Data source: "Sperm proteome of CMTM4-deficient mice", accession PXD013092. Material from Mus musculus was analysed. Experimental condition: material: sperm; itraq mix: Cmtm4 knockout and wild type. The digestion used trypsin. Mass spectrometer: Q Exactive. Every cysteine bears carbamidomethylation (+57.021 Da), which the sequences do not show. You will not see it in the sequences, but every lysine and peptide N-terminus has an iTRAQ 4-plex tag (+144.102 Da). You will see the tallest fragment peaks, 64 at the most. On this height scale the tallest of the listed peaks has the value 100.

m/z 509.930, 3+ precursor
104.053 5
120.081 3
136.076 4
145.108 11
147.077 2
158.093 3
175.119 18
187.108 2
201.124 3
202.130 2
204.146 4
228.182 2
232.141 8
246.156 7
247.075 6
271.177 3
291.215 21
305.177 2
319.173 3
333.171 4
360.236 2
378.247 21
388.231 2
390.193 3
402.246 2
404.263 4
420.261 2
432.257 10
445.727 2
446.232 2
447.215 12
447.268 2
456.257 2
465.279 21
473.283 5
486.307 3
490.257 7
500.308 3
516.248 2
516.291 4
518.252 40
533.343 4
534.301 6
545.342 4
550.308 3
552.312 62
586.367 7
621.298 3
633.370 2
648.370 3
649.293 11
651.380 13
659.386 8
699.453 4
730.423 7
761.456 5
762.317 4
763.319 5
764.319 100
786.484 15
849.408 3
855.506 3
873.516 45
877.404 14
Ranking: {"GMGGAMDLVSSSK": "99%"}
Theoretical neutral mass: 1526.7676 Da; Backbone bonds with an ion: 12 of 12; Protein match: Succinyl-CoA:3-ketoacid coenzyme A transferase 1, mitochondrial (Oxct1, Q9D0K2); Protein positions: 422-434; Protein's organism: Mus musculus; Neutral mass: 1526.768 Da
Ions assigned: 291.215 (y1), 378.247 (y2), 465.279 (y3), 552.312 (y4), 651.380 (y5), 202.130 (b1), 333.171 (b2), 390.193 (b3), 447.215 (b4), 518.252 (b5), 649.293 (b6), 764.319 (b7), 877.404 (b8), 360.236 (y2-18), 447.268 (y3-18), 534.301 (y4-18), 633.370 (y5-18), 305.177 (a2), 490.257 (a5), 621.298 (a6), 849.408 (a8), 187.108 (internal VS), 247.075 (internal MD), 104.053 (imm. M), 145.108 (cleaved tag)